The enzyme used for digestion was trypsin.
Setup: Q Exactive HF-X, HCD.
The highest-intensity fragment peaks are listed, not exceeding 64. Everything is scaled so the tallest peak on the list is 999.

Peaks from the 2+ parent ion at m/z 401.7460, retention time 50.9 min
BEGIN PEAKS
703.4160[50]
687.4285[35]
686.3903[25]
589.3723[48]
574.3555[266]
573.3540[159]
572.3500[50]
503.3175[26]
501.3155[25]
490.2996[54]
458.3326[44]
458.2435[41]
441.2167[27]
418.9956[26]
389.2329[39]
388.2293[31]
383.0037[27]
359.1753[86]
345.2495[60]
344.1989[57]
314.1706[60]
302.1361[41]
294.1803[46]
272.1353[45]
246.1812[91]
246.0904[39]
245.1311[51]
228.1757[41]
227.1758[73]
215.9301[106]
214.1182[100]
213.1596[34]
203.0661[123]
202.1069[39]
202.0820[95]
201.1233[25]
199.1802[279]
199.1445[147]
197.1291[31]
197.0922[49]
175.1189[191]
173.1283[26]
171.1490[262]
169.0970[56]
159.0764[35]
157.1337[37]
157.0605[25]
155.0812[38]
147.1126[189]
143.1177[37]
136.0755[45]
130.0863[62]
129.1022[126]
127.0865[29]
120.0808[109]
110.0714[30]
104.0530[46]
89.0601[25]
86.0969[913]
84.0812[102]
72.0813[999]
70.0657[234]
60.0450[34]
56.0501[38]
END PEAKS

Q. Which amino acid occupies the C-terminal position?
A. That is lysine (K).

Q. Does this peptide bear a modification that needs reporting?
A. No reportable modification.

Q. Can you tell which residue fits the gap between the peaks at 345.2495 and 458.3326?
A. The spacing comes out at 113.0831. That corresponds to leucine or isoleucine (L/I), residue mass 113.0841.

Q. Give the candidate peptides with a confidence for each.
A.
* VNMLVVK (prob. 99%)

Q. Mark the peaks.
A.
72.0813  immonium V
84.0812  immonium K-NH3
86.0969  immonium L/I
104.0530  immonium M
129.1022  y1-H2O
130.0863  y1-NH3
147.1126  y1
171.1490  internal-VV-CO
197.0922  b2-NH3
199.1445  internal-VV
213.1596  internal-LV
214.1182  b2
245.1311  internal-ML
246.0904  internal-NM
246.1812  y2
344.1989  internal-MLV
345.2495  y3
359.1753  internal-NML
441.2167  b4-NH3
458.2435  b4
458.3326  y4
572.3500  y5-NH3
589.3723  y5
686.3903  y6-NH3
703.4160  y6

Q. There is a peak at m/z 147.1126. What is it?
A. The m/z 147.1126 peak is y1, meaning the last residue (K), charge 1+.